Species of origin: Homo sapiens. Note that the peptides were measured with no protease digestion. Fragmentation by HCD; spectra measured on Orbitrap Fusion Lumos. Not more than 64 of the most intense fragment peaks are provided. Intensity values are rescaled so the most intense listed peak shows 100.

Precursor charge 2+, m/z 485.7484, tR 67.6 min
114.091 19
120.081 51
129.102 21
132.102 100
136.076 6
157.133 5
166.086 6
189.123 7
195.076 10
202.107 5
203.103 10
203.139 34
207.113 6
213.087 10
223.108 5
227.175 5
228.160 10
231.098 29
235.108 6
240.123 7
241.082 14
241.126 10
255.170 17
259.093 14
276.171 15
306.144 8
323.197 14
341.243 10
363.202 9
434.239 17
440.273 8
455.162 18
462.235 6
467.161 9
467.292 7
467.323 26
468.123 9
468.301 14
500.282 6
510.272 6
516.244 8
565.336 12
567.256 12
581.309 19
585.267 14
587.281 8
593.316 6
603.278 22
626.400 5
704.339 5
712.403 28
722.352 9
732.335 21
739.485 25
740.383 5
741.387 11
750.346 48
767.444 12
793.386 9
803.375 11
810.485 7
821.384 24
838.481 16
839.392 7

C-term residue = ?
Leucine or isoleucine, written L/I.

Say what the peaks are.
* 132.10 = y1 +L
* 203.14 = y2 +A
* 565.34 = y5 +KSF
* 712.40 = y6 +F
* 259.09 = b2 +EE
* 839.39 = b7
* 114.09 = y1-H2O
* 241.08 = b2-H2O
* 516.24 = b4-H2O
* 603.28 = b5-H2O
* 750.35 = b6-H2O
* 821.38 = b7-H2O
* 231.10 = a2
* 207.11 = internal SF-CO
* 235.11 = internal SF
* 276.17 = internal FK
* 306.14 = internal SFA
* 363.20 = internal FKS
* 434.24 = internal KSFA
* 510.27 = internal FKSF
* 120.08 = imm(F)

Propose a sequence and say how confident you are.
{"EEFKSFAL": "99%"}

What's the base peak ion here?
The peak at m/z 132.102 comes from y1, that is, the last residue (L), charge 1+.

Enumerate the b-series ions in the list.
b2 and b7.